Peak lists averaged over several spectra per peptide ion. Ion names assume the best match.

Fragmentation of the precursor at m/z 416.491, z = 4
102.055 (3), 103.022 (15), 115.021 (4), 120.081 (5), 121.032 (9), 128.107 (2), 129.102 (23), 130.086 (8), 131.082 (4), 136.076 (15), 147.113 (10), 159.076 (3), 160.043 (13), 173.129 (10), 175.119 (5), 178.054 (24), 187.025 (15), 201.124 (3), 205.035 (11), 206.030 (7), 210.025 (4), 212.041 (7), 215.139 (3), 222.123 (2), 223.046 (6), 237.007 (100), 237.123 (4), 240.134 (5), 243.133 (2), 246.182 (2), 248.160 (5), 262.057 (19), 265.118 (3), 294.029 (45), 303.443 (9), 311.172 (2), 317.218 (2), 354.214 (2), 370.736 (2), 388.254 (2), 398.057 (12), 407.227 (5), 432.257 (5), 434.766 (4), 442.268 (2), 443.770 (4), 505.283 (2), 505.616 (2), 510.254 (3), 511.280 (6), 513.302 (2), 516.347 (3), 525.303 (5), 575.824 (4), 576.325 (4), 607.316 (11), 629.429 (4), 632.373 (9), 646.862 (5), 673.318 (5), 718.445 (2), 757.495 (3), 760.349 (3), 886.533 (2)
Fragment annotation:
y1 +K	147.113
y2 +V	246.182
y3 +A	317.218
y4 +A	388.254
y5 +K	516.347
y6 +I	629.429
y7 +Q	757.495
y8 +E	886.533
y8^2+	443.770
y9^2+ +Y	525.303
y10^2+ +T	575.824
y12^2+ +AA	646.862
b2 +LE	243.133
b4 +KA	442.268
b5 +A	513.302
y1-18	129.102
y1-17	130.086
y7-17^2+	370.736
y8-18^2+	434.766
a2	215.139
Imm-E	102.055
Imm-Y	136.076
y10^2+ iso1	576.325
Best hit: LEKAATYEQIKAAVK, 99%
Modified residues: none; Backbone bonds with an ion: 13 of 14

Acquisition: Source organism: Escherichia coli. The spectra were recorded with HCD fragmentation.